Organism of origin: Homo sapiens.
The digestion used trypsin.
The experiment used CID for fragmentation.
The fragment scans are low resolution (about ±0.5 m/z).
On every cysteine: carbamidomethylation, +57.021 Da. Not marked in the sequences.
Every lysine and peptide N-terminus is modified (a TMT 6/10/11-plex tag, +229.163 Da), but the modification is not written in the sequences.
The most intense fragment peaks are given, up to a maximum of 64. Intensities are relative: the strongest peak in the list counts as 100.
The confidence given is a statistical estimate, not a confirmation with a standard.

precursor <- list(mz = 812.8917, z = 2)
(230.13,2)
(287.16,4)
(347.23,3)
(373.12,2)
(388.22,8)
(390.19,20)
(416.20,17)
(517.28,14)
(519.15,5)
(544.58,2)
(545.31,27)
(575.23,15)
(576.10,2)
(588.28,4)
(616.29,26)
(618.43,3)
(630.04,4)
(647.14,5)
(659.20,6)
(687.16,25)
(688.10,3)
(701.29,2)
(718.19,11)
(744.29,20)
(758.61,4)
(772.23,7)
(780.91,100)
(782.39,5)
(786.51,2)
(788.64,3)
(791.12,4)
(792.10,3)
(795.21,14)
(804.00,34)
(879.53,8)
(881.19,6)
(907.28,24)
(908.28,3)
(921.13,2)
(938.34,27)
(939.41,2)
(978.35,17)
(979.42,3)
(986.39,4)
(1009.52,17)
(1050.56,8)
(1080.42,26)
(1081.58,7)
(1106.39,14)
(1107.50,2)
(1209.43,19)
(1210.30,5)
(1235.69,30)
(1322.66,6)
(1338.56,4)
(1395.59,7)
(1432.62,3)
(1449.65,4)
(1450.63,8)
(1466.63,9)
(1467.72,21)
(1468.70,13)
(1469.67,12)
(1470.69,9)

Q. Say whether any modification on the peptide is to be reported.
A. None to report.

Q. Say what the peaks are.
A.
| m/z | ion |
|---|---|
| 390.19 | y3 +SQR |
| 519.15 | y4 +E |
| 647.14 | y5 +Q |
| 718.19 | y6 +A |
| 881.19 | y7 +Y |
| 938.34 | y8 +G |
| 1009.52 | y9 +A |
| 1080.42 | y10 +A |
| 1209.43 | y11 +E |
| 1338.56 | y12 +E |
| 287.16 | b1 +G |
| 416.20 | b2 +E |
| 545.31 | b3 +E |
| 616.29 | b4 +A |
| 687.16 | b5 +A |
| 744.29 | b6 +G |
| 907.28 | b7 +Y |
| 978.35 | b8 +A |
| 1106.39 | b9 +Q |
| 1235.69 | b10 +E |
| 1322.66 | b11 +S |
| 1450.63 | b12 +Q |
| 373.12 | y3-NH3 |
| 701.29 | y6-NH3 |
| 1432.62 | b12-H2O |
| 388.22 | a2 |
| 517.28 | a3 |
| 588.28 | a4 |
| 659.20 | a5 |
| 804.00 | parent-H2O^2 |
| 688.10 | b5 iso1 |
| 908.28 | b7 iso1 |
| 939.41 | y8 iso1 |
| 979.42 | b8 iso1 |
| 1081.58 | y10 iso1 |
| 1107.50 | b9 iso1 |
| 1210.30 | y11 iso1 |

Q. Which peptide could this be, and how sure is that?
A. GEEAAGYAQESQR (99%)

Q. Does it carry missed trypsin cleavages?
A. None were missed.